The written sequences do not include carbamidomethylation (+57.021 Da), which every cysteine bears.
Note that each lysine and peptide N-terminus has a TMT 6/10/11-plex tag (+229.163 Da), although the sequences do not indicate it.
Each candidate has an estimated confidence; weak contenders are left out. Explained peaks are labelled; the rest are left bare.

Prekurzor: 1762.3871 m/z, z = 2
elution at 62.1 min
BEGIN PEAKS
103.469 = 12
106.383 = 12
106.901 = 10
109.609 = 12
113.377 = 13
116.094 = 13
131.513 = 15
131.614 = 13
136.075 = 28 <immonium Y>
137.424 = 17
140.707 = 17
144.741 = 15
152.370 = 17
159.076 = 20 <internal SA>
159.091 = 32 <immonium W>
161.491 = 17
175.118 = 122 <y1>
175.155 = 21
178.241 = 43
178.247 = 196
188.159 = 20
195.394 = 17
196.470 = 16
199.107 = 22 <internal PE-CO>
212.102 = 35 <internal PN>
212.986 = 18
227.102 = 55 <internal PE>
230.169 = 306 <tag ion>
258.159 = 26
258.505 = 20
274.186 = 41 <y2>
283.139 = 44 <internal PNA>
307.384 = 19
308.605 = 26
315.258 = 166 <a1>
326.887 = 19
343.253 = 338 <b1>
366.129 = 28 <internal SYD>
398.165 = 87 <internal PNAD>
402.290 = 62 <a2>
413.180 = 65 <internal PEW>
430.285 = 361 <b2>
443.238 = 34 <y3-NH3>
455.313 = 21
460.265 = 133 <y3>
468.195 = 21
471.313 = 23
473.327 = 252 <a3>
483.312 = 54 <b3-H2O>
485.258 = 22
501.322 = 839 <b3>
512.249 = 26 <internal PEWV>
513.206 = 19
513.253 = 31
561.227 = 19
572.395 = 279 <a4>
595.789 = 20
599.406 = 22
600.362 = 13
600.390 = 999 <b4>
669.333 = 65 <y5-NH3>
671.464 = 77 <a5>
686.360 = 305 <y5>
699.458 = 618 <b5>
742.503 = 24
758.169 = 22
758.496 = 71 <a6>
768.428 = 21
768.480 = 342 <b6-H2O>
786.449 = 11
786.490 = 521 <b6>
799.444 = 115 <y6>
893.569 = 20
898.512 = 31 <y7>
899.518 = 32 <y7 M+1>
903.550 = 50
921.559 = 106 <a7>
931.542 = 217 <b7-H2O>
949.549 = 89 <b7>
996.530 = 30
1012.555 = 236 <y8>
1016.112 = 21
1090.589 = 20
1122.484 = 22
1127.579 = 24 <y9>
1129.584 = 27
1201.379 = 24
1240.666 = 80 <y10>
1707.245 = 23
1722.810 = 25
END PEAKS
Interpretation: LSAVVSYPNADSATVSYDVDLDNVLPEWVR
ID confidence: confident
PTMs: only the fixed ones
Intensity explained: 86%
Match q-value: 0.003
Precursor neutral mass: 3522.760 Da

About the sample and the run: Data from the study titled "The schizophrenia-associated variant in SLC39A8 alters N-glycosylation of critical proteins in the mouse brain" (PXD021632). Experimental condition: organism: Mus musculus; material: cerebral cortex; time: adult; extract: N-glycopeptides (HILIC and multi-lectin enrichment, PNGase F deglycosylated); fraction: 11. The proteins were cleaved with trypsin. Spectra from Orbitrap Fusion Lumos, fragmentation method HCD.